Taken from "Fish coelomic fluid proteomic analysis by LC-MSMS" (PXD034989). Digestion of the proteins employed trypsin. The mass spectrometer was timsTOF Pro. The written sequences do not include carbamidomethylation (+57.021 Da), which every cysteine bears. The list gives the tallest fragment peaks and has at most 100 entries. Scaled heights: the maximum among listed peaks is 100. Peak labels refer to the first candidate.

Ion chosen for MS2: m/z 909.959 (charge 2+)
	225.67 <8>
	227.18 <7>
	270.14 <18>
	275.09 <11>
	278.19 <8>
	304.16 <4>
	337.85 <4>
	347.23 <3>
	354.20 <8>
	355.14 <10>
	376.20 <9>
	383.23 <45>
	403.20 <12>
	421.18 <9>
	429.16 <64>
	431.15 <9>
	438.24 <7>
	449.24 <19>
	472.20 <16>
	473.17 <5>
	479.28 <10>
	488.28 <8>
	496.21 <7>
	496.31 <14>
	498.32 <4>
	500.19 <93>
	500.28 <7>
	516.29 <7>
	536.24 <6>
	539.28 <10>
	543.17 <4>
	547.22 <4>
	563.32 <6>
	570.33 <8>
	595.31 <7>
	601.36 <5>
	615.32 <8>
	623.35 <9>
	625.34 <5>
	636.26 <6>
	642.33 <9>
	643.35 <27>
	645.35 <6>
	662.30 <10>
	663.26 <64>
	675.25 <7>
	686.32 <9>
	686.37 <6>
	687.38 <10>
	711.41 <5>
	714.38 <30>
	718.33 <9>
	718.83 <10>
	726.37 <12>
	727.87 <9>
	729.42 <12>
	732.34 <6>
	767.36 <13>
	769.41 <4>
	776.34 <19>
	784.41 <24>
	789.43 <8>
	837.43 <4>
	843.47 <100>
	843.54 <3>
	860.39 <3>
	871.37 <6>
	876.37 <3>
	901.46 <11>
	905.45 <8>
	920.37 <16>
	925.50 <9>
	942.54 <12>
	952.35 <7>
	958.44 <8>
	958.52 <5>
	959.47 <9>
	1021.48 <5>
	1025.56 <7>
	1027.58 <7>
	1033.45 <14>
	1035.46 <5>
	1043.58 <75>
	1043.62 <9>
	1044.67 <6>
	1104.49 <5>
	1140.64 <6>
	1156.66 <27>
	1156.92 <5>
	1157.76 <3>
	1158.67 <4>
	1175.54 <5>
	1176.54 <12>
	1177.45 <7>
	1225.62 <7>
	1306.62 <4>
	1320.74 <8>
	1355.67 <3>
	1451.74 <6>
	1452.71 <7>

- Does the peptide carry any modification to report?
  Yes, namely cyclisation to pyroglutamate on the N-terminus.

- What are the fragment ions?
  {"y2 +ER": 304.16, "y4 +LA": 488.28, "y5 +L": 601.36, "y6 +Q": 729.42, "y7 +N": 843.47, "y8 +V": 942.54, "y9 +T": 1043.58, "y10 +I": 1156.66, "b3 +(pyro)-QMW": 429.16, "b4 +A": 500.19, "b5 +Y": 663.26, "b6 +I": 776.34, "y6-H2O": 711.41, "y8-NH3": 925.50, "y9-H2O": 1025.56, "y10-NH3++": 570.33, "y12-NH3++": 687.38, "b8-H2O": 958.44, "a4": 472.20, "precursor-NH3++": 901.46, "int. LL": 227.18, "int. WAY": 421.18, "int. AYIT": 449.24}

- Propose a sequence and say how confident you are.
  (pyro)-QMWAYITVNQLLAER
Assignment confidence: 99%

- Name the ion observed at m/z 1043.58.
  The peak at m/z 1043.58 belongs to y9, i.e. the last 9 residues (TVNQLLAER), charge 1+.

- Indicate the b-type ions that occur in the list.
  b3, b4, b5 and b6.